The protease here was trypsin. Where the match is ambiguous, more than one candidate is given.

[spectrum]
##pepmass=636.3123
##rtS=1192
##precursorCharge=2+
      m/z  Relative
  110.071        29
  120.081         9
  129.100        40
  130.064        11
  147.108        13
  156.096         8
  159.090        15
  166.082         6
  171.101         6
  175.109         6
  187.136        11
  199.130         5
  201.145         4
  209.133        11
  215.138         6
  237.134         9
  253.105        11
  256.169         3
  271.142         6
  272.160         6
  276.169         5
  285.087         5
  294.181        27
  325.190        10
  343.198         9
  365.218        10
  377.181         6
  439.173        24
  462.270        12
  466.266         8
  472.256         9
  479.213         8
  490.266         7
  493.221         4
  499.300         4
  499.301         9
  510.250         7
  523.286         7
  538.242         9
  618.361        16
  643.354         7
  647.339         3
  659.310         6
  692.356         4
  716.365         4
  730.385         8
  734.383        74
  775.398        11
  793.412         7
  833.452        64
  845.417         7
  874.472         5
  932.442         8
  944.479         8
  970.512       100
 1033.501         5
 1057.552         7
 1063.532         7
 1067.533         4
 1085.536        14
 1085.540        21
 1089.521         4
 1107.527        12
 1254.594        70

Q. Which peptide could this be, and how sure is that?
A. WDHVVRPESF (0.99)

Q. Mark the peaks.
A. 110.071 imm. H, 120.081 imm. F, 159.090 imm. W, 237.134 HV internal, 439.173 b3, 479.213 y4, 510.250 a4, 538.242 b4, 734.383 y6, 775.398 b6-18, 793.412 b6, 833.452 y7, 970.512 y8, 1067.533 y9-18, 1085.536 y9, 1089.521 b9-17

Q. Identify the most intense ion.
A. The annotation at m/z 970.512 is y8, which stands for the last 8 residues (HVVRPESF), charge 1+.

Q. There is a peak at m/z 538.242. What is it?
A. The peak at m/z 538.242 comes from b4, that is, the first 4 residues (WDHV), charge 1+.

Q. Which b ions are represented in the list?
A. b3, b4 and b6.